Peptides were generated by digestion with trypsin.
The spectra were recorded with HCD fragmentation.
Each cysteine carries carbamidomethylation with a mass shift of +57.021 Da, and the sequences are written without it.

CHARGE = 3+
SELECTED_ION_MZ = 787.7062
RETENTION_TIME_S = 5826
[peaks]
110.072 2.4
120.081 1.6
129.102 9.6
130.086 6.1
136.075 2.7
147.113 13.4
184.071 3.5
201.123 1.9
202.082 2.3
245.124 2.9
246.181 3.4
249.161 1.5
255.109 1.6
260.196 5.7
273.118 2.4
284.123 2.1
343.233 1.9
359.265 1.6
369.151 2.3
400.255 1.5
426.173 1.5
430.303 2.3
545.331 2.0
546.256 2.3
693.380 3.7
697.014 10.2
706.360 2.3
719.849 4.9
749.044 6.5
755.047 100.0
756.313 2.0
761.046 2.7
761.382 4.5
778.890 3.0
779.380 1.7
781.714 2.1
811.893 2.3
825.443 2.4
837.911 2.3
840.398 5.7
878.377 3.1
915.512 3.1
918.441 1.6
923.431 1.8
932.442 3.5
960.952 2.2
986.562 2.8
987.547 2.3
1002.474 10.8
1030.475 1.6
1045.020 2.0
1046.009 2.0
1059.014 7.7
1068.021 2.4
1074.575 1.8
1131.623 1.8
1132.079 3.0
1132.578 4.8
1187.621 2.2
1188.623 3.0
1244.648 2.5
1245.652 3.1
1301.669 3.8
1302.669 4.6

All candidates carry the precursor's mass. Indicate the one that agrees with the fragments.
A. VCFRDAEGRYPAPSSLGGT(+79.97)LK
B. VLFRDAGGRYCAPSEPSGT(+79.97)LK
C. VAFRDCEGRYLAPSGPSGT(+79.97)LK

VAFRDCEGRYLAPSGPSGT(+79.97)LK, candidate C. b and y ions matched to peaks: 6 for A, 5 for B and 10 for C.

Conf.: 95%
Explained peaks:
* 147.113 = y1
* 260.196 = y2
* 923.431 = y9
* 878.377 = b7
* 546.256 = b9 2+
* 719.849 = b12 2+
* 811.893 = b14 2+
* 840.398 = b15 2+
* 932.442 = b17 2+
* 960.952 = b18 2+
* 129.102 = y1-H2O
* 130.086 = y1-NH3
* 343.233 = y3-H3PO4
* 400.255 = y4-H3PO4
* 825.443 = y9-H3PO4
* 693.380 = y14-H3PO4 2+
* 837.911 = y16-H3PO4 2+
* 1002.474 = b19-H3PO4 2+
* 1059.014 = b20-H3PO4 2+
* 755.047 = p-H3PO4 3+
* 120.081 = imm F
* 136.075 = imm Y